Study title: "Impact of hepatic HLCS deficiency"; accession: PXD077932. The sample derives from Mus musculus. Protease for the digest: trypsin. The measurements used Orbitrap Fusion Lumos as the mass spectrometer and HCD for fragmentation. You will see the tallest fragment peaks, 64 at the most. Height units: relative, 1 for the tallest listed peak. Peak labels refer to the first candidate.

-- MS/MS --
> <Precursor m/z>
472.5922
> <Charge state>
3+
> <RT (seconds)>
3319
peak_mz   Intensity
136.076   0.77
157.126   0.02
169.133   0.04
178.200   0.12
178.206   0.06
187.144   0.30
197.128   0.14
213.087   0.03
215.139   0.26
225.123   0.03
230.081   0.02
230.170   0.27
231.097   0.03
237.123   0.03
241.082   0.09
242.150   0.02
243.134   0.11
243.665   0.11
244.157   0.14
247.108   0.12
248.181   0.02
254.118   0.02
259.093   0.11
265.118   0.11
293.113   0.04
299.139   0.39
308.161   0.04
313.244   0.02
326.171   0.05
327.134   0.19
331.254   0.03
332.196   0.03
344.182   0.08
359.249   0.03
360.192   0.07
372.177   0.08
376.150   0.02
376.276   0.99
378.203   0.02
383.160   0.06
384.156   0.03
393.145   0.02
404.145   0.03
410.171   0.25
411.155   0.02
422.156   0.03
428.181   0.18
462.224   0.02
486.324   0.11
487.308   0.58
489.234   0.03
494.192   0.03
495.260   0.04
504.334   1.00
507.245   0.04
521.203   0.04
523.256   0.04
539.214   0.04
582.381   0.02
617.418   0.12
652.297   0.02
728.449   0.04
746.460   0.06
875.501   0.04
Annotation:
136.08 → imm. Y
187.14 → int. TL-CO
197.13 → int. TL-H2O
215.14 → int. TL
225.12 → int. LE-H2O
230.17 → tag ion
231.10 → int. EE-CO
237.12 → int. YT-CO
241.08 → int. EE-H2O
242.15 → int. IQ
243.13 → int. LE
244.16 → y_2-NH3^2
247.11 → int. YT-H2O
259.09 → int. EE
265.12 → int. YT
299.14 → a_2
326.17 → int. TLE-H2O
327.13 → b_2
344.18 → int. TLE
359.25 → y_1-NH3
360.19 → int. YTL-H2O
372.18 → int. LEE
376.28 → y_1
378.20 → int. YTL
410.17 → b_3-H2O
428.18 → b_3
486.32 → y_2-H2O
487.31 → y_2-NH3
504.33 → y_2
507.25 → int. YTLE
523.26 → b_4-H2O
617.42 → y_3
652.30 → b_5-H2O
728.45 → y_4-H2O
746.46 → y_4
875.50 → y_5
Peptide: YYTLEEIQK[TMT6plex] (near certain)
Mods: a TMT 6/10/11-plex tag on K9
Molecular formula: C63[13C]4H103N12[15N]O20
Share of listed intensity explained: 87%
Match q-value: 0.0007
Taxon: Mus musculus
Measured neutral mass: 1414.755 Da